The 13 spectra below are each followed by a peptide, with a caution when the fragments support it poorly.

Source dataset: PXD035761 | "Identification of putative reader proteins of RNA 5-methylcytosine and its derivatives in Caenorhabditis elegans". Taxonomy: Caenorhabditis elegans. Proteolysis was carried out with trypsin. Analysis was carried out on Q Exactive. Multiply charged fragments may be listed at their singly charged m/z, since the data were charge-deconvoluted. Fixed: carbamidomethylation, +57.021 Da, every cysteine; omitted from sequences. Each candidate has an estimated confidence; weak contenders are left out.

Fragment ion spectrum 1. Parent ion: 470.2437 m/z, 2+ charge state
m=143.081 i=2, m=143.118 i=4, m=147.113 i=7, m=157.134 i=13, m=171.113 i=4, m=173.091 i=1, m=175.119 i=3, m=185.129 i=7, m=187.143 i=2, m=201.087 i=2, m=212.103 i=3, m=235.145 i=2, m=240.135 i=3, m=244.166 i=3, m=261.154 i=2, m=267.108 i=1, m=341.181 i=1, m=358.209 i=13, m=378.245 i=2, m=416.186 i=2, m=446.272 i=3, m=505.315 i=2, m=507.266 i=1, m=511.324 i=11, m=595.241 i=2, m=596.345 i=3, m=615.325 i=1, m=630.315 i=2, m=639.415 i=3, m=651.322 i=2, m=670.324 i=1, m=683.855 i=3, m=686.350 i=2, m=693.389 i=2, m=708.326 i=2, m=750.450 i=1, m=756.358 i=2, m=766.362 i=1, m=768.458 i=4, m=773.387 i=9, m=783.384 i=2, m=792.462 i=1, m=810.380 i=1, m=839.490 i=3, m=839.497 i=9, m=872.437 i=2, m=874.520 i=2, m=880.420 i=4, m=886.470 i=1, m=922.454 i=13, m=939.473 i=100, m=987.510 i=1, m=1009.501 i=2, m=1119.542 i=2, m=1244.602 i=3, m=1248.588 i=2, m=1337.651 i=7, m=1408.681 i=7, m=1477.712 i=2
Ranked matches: {"RFEAFNR": 0.90}
Assigned peaks:
175.12	y1
416.19	b3-17
507.27	y4
651.32	b5
766.36	y6-17
783.38	y6
939.47	parent

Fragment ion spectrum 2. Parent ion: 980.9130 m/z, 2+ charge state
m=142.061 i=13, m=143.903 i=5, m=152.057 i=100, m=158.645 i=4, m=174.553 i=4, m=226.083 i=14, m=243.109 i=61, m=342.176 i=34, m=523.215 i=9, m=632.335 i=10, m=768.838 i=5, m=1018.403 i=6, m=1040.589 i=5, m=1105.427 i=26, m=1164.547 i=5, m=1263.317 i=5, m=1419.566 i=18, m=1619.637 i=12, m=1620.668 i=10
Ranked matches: {"NQVAEWQSSMNYCTDK": 0.90}
Assigned peaks:
226.08	b2-17
243.11	b2
342.18	b3
523.22	y4
1018.40	y8
1105.43	y9
1419.57	y11
1619.64	y13

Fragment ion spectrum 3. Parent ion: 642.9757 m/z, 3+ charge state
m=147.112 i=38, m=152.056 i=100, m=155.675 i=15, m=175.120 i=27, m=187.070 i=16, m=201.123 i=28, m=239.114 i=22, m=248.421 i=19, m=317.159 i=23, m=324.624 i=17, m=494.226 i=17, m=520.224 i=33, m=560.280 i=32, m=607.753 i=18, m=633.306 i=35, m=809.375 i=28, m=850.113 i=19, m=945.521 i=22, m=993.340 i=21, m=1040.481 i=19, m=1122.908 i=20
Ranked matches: {"(pyro)-QRHDLMQNINTVESMK": 0.90}
Assigned peaks:
147.11	y1
317.16	b5^2+
494.23	y4
520.22	b4
633.31	b5

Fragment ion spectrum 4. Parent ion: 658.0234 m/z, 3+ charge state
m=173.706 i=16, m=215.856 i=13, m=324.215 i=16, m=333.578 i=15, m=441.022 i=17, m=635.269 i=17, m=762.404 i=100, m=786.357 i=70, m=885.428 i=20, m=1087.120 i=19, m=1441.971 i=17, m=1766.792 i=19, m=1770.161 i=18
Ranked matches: {"RNEWEAVVLIPFIEEK": 0.60}
Assigned peaks:
762.40	y6
786.36	b6
885.43	b7

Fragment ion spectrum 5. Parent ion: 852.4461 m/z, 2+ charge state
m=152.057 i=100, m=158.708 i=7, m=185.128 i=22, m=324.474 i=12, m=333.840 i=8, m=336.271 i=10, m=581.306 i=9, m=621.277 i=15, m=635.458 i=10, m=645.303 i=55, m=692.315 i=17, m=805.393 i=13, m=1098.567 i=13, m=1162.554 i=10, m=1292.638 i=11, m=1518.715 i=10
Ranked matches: {"LAINTDGTLLASGDASGK": 0.90}
Assigned peaks:
185.13	b2
621.28	y7
692.32	y8
805.39	y9
1292.64	y14

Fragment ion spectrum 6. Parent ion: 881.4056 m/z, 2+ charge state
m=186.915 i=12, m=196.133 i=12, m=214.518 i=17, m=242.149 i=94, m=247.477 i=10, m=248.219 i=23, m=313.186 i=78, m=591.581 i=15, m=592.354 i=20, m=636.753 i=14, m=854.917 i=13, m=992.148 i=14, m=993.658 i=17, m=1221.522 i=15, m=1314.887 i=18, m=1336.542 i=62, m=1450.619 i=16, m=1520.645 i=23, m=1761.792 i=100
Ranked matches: {"AAVAIDDCQFHQCVK": 0.90}
Assigned peaks:
242.15	b3
313.19	b4
1221.52	y9
1336.54	y10
1520.65	y12
1761.79	parent

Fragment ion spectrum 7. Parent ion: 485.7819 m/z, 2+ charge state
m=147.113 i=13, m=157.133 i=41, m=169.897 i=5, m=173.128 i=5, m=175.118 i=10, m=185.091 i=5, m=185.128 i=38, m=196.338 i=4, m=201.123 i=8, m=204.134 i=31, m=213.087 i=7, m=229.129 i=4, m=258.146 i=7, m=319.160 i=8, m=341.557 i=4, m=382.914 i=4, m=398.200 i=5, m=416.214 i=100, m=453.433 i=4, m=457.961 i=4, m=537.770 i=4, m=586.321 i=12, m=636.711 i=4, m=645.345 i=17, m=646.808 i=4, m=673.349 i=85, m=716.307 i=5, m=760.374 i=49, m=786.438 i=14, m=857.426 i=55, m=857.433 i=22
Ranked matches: {"LAISGIPDGK": 0.99}
Assigned peaks:
147.11	y1
157.13	a2
173.13	int. IS-28
185.09	int. PD-28
185.13	b2
201.12	int. IS
204.13	y2
213.09	int. PD
258.15	int. ISG
319.16	y3
398.20	y4-18
416.21	y4
586.32	y6
673.35	y7
786.44	y8

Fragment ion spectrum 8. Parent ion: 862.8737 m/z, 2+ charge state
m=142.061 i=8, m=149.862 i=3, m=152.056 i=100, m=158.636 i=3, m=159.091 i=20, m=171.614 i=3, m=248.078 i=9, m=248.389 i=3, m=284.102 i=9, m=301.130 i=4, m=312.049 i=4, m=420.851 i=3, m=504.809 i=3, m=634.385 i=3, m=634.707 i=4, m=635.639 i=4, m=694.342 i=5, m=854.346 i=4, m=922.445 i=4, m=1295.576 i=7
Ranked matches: {"WNEDEEDIFEDRK": 0.90}
Assigned peaks:
159.09	imm. W
284.10	b2-17
301.13	b2
694.34	y5
854.35	parent-17^2+
922.45	y7
1295.58	y10

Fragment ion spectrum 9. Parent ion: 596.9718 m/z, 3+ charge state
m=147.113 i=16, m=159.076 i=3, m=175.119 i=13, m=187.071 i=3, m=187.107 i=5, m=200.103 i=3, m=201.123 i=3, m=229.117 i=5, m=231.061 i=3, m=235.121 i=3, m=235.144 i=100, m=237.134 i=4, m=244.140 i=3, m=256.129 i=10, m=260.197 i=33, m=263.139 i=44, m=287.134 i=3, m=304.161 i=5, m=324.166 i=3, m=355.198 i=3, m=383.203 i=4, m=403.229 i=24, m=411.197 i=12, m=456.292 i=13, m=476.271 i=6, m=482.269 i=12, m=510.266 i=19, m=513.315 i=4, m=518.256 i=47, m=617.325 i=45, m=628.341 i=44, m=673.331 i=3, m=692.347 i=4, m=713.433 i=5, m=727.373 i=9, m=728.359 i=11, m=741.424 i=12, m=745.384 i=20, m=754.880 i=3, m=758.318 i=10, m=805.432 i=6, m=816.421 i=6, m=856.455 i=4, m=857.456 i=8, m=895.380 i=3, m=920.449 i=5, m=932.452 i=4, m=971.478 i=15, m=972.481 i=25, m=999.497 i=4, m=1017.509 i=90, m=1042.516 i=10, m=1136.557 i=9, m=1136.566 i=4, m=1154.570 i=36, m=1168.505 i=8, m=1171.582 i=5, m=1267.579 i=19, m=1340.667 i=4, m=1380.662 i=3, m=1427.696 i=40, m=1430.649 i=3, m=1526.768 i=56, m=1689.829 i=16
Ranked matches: {"VYVSSVHPDLSETDLK": 0.99}
Assigned peaks:
147.11	y1
187.11	int. VS
201.12	int. LS
229.12	int. DL
235.12	int. HP
235.14	a2
237.13	int. VH
260.20	y2
263.14	b2
324.17	int. SVH
411.20	int. SSVH
476.27	y4
518.26	b5-18
617.33	b6-18
692.35	y6
754.88	y14-18^2+
805.43	y7
920.45	y8
999.50	y9-18
1017.51	y9
1136.56	y10-18
1154.57	y10
1340.67	y12
1427.70	y13
1526.77	y14
1689.83	y15

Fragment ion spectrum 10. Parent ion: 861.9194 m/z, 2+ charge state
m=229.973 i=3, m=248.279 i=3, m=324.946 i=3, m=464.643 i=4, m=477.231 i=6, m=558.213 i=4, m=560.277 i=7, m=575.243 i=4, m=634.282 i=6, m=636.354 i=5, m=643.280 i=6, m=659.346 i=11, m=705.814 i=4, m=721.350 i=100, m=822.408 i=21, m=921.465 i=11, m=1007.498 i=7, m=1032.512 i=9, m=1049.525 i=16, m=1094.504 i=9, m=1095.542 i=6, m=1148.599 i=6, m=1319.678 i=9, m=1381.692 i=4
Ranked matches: {"AGSSTGNVQSLPFNTDK": 0.90}
Assigned peaks:
477.23	y4
558.21	b7-17
575.24	b7
721.35	y6
921.47	y8
1032.51	y9-17
1049.53	y9
1148.60	y10
1319.68	y12

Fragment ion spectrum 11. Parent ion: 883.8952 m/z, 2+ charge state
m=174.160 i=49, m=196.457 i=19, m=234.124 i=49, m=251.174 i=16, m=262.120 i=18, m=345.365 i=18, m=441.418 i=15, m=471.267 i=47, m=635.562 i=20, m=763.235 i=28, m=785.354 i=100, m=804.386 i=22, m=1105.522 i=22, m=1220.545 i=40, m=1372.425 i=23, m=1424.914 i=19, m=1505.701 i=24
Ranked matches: {"NFGEVDSVDMMAPGAAR": 0.90}
Assigned peaks:
234.12	a2
262.12	b2
471.27	y5
804.39	y8
1105.52	y11
1220.55	y12
1505.70	y15

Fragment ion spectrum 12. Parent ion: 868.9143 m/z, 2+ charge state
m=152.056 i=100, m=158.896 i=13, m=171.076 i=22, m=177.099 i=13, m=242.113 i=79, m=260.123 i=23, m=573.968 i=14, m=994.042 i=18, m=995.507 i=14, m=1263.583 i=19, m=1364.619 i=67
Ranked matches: {"TSAITSMMNYLYDVK": 0.60}
Assigned peaks:
171.08	b2-18
242.11	b3-18
260.12	b3
1263.58	y10
1364.62	y11

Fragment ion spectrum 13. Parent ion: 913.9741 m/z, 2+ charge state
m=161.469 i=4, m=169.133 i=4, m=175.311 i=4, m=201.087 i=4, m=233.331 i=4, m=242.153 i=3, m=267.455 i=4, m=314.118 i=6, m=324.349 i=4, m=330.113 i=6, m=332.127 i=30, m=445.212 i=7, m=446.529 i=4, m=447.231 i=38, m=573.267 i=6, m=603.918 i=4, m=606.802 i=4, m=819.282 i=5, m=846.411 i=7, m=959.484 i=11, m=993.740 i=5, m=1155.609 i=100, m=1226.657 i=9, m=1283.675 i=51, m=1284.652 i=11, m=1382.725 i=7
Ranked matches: {"EAMLVGAPVIGLNDSGGAR": 0.99}
Assigned peaks:
201.09	b2
314.12	b3-18
332.13	b3
445.21	b4
447.23	y5
846.41	y9
959.48	y10
1155.61	y12
1226.66	y13
1283.68	y14
1382.73	y15